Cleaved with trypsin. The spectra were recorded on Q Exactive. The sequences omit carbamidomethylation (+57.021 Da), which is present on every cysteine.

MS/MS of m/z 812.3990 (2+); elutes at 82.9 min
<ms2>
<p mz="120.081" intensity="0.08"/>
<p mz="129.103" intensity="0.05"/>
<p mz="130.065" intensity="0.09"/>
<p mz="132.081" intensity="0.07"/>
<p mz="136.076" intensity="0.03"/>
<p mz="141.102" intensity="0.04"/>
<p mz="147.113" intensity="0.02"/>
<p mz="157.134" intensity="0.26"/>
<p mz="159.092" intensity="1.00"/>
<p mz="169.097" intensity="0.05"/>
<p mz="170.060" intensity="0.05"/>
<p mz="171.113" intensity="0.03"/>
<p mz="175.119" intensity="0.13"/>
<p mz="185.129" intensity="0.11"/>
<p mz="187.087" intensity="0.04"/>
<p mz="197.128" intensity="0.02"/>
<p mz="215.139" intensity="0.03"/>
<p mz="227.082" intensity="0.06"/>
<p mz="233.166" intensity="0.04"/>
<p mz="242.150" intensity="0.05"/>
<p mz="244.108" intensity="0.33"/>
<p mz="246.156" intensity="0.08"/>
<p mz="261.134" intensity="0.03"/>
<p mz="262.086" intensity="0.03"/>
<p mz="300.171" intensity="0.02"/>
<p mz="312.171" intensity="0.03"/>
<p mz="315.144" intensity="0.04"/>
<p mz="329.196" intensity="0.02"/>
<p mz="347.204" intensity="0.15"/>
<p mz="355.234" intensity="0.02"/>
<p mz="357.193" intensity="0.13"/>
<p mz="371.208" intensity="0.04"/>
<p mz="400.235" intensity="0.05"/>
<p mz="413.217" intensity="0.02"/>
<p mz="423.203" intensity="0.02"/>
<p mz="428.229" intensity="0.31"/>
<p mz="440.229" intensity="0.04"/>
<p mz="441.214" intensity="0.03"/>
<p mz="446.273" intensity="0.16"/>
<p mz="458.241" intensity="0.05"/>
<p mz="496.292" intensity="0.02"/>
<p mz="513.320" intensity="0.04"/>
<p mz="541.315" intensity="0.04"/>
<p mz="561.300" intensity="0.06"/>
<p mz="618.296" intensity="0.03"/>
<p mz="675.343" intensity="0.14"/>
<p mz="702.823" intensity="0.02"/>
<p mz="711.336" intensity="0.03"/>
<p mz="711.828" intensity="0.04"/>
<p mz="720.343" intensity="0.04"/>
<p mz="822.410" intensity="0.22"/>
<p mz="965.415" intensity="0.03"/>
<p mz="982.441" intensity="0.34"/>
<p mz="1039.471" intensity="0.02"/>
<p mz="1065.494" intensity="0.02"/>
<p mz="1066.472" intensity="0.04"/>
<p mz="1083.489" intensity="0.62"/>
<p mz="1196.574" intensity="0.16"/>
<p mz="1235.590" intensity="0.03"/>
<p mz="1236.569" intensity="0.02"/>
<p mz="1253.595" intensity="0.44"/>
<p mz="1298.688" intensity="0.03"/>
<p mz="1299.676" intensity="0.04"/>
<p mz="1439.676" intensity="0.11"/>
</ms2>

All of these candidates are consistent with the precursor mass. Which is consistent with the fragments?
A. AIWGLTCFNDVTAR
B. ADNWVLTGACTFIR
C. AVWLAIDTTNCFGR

Candidate A: AIWGLTCFNDVTAR.

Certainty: almost certain
Annotated peaks: {"immonium F": 120.08, "a2": 157.13, "immonium W": 159.09, "internal-GL": 171.11, "y1": 175.12, "b2": 185.13, "internal-LT-H2O": 197.13, "internal-LT": 215.14, "internal-WG": 244.11, "y2": 246.16, "internal-TC": 262.09, "internal-IW": 300.17, "y3-H2O": 329.20, "y3": 347.20, "internal-IWG": 357.19, "b3": 371.21, "a4": 400.24, "b4": 428.23, "y4": 446.27, "internal-WGLT": 458.24, "a5": 513.32, "b5": 541.32, "y5": 561.30, "y11-H2O^2": 618.30, "y6": 675.34, "y12-H2O^2": 711.34, "y12-NH3^2": 711.83, "y12^2": 720.34, "y7": 822.41, "y8-NH3": 965.42, "y8": 982.44, "y9-NH3": 1066.47, "y9": 1083.49, "y10": 1196.57, "y11-H2O": 1235.59, "y11-NH3": 1236.57, "y11": 1253.60, "y12": 1439.68}